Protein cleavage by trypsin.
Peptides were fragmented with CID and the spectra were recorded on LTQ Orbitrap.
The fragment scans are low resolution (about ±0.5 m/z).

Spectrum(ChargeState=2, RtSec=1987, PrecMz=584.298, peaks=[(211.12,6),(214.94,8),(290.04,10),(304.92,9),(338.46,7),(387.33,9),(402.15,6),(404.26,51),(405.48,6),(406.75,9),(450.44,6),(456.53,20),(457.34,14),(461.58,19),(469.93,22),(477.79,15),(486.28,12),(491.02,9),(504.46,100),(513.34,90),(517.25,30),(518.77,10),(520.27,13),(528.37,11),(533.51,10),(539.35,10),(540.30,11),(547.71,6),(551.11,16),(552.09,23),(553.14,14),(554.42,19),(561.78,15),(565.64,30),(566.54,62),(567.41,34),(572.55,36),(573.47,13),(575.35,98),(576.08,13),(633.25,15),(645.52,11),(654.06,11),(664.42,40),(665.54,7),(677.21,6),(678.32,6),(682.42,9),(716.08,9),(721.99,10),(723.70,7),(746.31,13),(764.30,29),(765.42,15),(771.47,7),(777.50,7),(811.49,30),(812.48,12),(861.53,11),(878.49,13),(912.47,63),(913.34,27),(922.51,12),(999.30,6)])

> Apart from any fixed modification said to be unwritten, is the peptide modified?
Yes, this peptide has oxidation on M5.

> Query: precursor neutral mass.
1166.581 Da, found by subtracting 1.00728 from the m/z and multiplying the difference by 2.

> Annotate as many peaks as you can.
y3+ +NDR = 404.26, y4+ +L = 517.25, y5+ +F = 664.42, y6+ +M[+15.9949] = 811.49, y7+ +T = 912.47, y8++ +L = 513.34, b8+ = 878.49, b5-H2O+ = 486.28, b8-NH3+ = 861.53, b5+ or y8-H2O++ = 504.46, parent-H2O++ = 575.35, y5+ isotope = 665.54, y6+ isotope = 812.48, y7+ isotope = 913.34

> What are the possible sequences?
AALTM[+15.9949]FLNDR
Certainty: 99%

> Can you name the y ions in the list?
y3, y4, y5, y6, y7 and y8.

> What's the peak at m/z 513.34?
The identity of the m/z 513.34 peak is y8++: the last 8 residues (LTMFLNDR), charge 2+.

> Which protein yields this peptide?
Aminomethyltransferase (Tb11.01.1440, Q383W2), residues 86 to 95.

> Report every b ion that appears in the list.
b8.